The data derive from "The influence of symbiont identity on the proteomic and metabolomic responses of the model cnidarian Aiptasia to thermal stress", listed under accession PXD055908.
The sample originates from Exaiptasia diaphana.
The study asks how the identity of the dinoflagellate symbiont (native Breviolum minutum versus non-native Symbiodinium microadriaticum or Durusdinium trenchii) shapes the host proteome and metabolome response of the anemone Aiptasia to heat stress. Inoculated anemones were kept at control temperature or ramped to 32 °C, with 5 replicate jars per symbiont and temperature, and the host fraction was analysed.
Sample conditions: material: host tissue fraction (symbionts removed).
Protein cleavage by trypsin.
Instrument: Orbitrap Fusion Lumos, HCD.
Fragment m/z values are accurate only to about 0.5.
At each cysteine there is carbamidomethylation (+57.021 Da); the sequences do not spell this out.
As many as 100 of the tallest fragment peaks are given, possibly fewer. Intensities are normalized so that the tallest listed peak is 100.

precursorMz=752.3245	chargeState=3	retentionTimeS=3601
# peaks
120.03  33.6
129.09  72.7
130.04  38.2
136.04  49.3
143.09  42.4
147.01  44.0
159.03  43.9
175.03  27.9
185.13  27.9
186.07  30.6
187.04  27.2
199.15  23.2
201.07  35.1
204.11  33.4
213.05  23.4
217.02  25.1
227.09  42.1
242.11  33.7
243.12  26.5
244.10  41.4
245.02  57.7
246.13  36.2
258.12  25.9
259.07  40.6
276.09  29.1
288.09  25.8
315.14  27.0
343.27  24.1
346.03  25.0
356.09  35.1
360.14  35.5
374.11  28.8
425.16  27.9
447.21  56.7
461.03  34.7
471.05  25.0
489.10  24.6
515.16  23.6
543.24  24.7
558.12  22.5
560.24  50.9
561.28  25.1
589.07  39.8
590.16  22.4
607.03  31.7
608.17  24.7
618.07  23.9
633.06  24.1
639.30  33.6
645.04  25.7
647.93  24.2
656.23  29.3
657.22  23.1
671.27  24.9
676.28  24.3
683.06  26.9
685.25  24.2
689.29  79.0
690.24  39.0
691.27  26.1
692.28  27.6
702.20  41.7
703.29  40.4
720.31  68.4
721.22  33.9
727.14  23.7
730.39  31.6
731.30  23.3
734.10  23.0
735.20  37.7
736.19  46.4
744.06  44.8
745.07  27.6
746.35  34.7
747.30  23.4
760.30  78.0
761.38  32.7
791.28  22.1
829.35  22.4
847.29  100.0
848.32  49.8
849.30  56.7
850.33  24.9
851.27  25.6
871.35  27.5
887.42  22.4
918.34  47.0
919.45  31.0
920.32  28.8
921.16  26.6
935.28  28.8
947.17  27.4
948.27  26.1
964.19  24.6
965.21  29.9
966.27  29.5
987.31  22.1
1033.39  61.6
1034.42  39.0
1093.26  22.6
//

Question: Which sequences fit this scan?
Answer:
1) EM[+15.9949]SDQLEDEEDASAELSNVK, 99%

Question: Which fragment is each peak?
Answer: y1 (147.01), y2 (246.13), y3 (360.14), y4 (447.21), y5 (560.24), y6 (689.29), y7 (760.30), y8 (847.29), y9 (918.34), y10 (1033.39), b5 (607.03), b6 (720.31), b7 (849.30), b8 (964.19), b9 (1093.26), y5-NH3 (543.24), y6-H2O (671.27), y8-H2O (829.35), b3-H2O (346.03), b4-H2O (461.03), b5-H2O (589.07), b6-H2O (702.20), prec-H2O^3 (746.35), y5 13C (561.28), y6 13C (690.24), b6 13C (721.22), y7 13C (761.38), b7 13C (850.33), y9 13C (919.45), y10 13C (1034.42)

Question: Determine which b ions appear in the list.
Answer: b5, b6, b7, b8 and b9.

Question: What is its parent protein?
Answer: Myosin heavy chain (A0A913XA98), residues 907 to 926; it is shared, with other genes numbering 1.

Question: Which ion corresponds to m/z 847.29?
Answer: For m/z 847.29, the assignment is y8: the last 8 residues (SAELSNVK), charge 1+.